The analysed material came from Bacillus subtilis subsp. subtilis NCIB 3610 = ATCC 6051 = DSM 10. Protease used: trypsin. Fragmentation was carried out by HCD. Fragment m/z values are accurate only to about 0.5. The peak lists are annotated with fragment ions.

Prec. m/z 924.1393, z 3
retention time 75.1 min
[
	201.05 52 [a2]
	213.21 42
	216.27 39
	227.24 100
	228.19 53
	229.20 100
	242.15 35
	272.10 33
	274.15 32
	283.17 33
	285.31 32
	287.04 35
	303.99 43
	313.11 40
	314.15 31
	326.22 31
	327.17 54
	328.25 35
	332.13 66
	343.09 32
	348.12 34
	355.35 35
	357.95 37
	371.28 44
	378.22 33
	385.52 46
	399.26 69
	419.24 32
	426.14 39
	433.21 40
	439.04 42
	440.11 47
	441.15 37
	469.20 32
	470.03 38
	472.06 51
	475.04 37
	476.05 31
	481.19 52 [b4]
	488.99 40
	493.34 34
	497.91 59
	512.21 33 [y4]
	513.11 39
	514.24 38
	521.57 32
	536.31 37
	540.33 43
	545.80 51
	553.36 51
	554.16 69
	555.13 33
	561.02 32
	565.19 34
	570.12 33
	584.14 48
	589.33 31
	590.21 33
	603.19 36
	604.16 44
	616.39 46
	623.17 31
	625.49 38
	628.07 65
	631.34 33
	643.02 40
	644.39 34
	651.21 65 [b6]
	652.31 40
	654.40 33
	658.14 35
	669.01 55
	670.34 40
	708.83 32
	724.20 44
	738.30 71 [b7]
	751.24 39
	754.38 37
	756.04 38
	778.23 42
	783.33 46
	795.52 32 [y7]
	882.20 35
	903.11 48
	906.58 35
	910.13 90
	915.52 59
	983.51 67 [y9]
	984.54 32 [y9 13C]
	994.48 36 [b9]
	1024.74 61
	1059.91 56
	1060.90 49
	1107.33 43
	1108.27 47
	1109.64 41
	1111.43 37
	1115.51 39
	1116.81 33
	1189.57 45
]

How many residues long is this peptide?
The peptide is 25 residues long.

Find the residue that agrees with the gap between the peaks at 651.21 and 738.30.
The distance between the peaks is 87.09, which fits the residue mass of serine (S), 87.03.

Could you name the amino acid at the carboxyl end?
Lysine [K].

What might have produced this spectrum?
DLHDAVSQQLFAISMMTSAVLEHVK
Match confidence: 0.99

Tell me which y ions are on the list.
y4, y7 and y9.